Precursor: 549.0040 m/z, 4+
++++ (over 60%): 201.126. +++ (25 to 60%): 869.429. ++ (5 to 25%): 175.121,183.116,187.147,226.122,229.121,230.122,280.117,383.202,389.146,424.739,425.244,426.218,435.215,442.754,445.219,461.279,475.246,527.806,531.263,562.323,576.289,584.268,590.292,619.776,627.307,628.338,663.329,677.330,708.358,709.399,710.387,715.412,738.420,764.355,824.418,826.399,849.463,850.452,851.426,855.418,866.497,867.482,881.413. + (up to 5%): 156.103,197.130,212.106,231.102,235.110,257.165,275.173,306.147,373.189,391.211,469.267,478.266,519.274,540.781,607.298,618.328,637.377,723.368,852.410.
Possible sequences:
* GHLHDLSEYDAEYSTWNR (prob. 90%)
Precursor mass error: +14.1 ppm | Share of listed intensity explained: 8% | Bonds covered: 8 of 17 | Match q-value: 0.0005 | Protein's organism: Homo sapiens | Stretches of unproven order: G1-E8, Y9-D10, W16-N17
Peak identities: y5 (663.329); b10 2+ (584.268); y4 (576.289); y1 (175.121); y3 (475.246); y6 (826.399); b11 2+ (619.776); b8 2+ (445.219)

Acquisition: The sample under study is from Homo sapiens. Recorded for this sample: strain: HK-2; material: cells. The peptides come from proteins digested with trypsin. Run on Q Exactive, fragmented with HCD.